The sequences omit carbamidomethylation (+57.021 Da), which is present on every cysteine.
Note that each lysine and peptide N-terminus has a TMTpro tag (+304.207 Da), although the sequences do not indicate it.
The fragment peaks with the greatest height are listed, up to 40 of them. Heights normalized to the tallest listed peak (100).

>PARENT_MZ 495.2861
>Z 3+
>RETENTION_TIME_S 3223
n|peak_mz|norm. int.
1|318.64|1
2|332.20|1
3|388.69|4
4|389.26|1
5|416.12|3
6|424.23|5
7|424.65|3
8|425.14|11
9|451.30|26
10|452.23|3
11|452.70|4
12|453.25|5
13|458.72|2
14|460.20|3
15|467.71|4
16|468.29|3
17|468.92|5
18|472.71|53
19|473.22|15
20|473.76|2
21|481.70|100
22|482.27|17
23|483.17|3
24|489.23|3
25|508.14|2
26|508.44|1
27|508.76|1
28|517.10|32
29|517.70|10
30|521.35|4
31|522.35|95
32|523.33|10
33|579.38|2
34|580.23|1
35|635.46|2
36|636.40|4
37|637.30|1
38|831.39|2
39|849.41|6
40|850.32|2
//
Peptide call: CPADTIAK [0.90]
Modified residues: only the fixed ones; Calculated mass: 1482.8361 Da; Bond coverage: 3 of 7; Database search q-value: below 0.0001; Source protein: Alkaline phosphatase (KY5_4199c, A0A291QCJ4); Position in protein: 185-192; Species: Streptomyces formicae; Order not shown by the fragments: C1-T5
Labelled peaks:
- b6²⁺, 481.70
- y2, 522.35
- b6-H2O²⁺, 472.71
- b7²⁺, 517.10
- y1, 451.30
- b5²⁺, 425.14
- y2+i, 523.33
- b5, 849.41
- y1+i, 452.23
- b5+i, 850.32

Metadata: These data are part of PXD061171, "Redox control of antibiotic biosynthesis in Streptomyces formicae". The sample under study is from Streptomyces formicae. Sample conditions: material: whole-cell biomass; medium: SFM agar; time: 5 days growth. Protease: trypsin. Mass spectrometer: Orbitrap Eclipse. Fragmentation method: CID. Fragments were measured at unit resolution, so match them within 0.5 m/z.